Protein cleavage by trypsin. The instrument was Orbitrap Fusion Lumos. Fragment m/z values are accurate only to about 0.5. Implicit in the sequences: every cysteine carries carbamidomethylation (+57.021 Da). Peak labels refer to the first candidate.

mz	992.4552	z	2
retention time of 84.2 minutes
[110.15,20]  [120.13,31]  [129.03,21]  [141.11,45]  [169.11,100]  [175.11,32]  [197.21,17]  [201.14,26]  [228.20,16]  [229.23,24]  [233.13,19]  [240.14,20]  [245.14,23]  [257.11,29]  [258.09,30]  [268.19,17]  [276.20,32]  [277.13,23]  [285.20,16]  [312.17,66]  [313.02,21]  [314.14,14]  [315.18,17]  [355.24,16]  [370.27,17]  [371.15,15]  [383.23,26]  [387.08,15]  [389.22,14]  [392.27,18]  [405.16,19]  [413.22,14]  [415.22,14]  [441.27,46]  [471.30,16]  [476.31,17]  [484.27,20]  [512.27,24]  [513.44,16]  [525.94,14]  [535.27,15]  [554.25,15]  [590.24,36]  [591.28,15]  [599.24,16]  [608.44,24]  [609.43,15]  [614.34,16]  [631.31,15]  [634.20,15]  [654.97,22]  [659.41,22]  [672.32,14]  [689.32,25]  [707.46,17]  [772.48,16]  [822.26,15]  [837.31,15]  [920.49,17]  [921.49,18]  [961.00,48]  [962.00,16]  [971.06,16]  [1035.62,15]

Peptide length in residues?
17 residues long.

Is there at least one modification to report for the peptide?
Yes. To be listed: oxidation on M11.

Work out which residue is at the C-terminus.
Lysine, written K.

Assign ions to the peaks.
276.20 → y(2) +EK
405.16 → y(3) +E
476.31 → y(4) +A
590.24 → y(5) +N
689.32 → y(6) +V
169.11 → b(2) +AP
268.19 → b(3) +V
383.23 → b(4) +D
512.27 → b(5) +E
659.41 → b(6) +F
672.32 → y(6)-NH3
141.11 → a(2)
240.14 → a(3)
355.24 → a(4)
484.27 → a(5)
631.31 → a(6)
120.13 → Imm-F
591.28 → y(5) iso1

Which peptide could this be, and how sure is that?
1. APVDEFFENVM[Oxidation]VNAEEK [99%]

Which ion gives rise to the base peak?
m/z: 169.11 | Ion: b(2) | Description: the first 2 residues (AP), charge 1+

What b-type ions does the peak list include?
b2, b3, b4, b5 and b6.